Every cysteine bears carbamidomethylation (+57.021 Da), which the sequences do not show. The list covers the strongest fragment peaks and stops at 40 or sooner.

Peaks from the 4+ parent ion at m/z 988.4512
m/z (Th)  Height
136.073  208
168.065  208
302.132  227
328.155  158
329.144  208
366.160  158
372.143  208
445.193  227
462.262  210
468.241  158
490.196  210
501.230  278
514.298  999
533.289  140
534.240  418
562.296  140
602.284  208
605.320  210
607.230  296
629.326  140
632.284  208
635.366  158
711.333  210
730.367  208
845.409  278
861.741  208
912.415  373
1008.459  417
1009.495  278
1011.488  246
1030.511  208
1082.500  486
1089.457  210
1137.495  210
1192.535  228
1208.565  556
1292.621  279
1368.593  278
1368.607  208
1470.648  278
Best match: DGKAETYFVALDDTGHVINSGYQTCAEYDTDPQAAK (high)
Modified residues: only the fixed ones
Molecular formula: C170H252N44O63S
Calculated mass: 3949.7589 Da
Matched intensity: 56%
Bond coverage: 13 of 35
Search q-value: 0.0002
Source protein: Osmotically-inducible putative lipoprotein OsmE (osmE, P0ADB2)
Protein positions: 77-112
Organism: Escherichia coli
Precursor neutral mass: 3949.776 Da
Annotation:
* 136.07 = imm Y
* 445.19 = int. LDDT
* 501.23 = b5
* 514.30 = y5
* 602.28 = b6
* 629.33 = y6
* 730.37 = y7
* 845.41 = y8
* 861.74 = b24^3+
* 912.42 = b8
* 1008.46 = y9
* 1011.49 = b9
* 1082.50 = b10
* 1137.50 = y10
* 1208.57 = y11
* 1292.62 = b12-H2O
* 1368.59 = y12
* 1470.65 = y27^2+

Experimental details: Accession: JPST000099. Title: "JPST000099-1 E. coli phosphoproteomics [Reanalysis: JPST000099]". Sample from Escherichia coli. Recorded for this sample: extract: phosphopeptide enrichment. Proteins were digested with trypsin. The mass spectrometer was TripleTOF 5600.